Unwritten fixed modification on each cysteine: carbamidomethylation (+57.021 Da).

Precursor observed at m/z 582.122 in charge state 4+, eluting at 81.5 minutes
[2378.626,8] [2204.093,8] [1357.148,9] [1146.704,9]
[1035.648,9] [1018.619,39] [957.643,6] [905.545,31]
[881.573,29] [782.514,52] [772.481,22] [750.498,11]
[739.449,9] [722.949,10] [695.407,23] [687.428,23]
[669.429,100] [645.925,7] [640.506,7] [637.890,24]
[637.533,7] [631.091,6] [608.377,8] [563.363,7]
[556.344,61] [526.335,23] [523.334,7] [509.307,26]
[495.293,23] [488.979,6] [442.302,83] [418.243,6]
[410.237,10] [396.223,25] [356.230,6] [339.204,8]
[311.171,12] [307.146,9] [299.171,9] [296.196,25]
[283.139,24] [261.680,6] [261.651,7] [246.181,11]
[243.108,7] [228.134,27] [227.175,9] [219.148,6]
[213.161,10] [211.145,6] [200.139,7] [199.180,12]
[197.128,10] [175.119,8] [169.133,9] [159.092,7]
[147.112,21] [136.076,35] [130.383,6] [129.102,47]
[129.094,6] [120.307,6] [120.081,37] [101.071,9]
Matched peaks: y1 = 147.112, y2 = 246.181, y4 = 442.302, y5 = 556.344, y6 = 669.429, y7 = 782.514, y8 = 881.573, b2 = 211.145, b4 = 396.223, b5 = 509.307, b6 = 608.377, b7 = 695.407, b9 = 905.545, b10 = 1018.619, b12^2 = 637.890, b13^2 = 687.428, b14^2 = 722.949, b15^2 = 772.481, y1-H2O = 129.102, int PV-CO = 169.133, int PV = 197.128, int LL-CO = 199.180, int QV-CO = 200.139, int IV = 213.161, int LL = 227.175, int QV = 228.134, int PGQ = 283.139, int PVV = 296.196, int GQI = 299.171, int NPV = 311.171, int KQV = 356.230, int NPVV = 410.237, int PGQIV = 495.293, immonium Q = 101.071
Best hit: LPGQIVSPLLKQVAVILNPVVK
Chance of being right: 0.99
Other contenders: n/a
Mods: none
Matched intensity: 74%
Bond coverage: 16 of 21
Protein: Tetratricopeptide repeat protein 21A (TTC21A, Q8NDW8)
Position in protein: 475-496
Species: Homo sapiens
Observed mass: 2324.459 Da
Order not fixed by the main ion series: L1-P2, G3-Q4, P8-L9, K11-Q12, P19-V20

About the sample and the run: This sample is of Homo sapiens origin. The sample: material: ejaculated spermatozoa. Digestion protease: trypsin. Note that fragmentation was by HCD.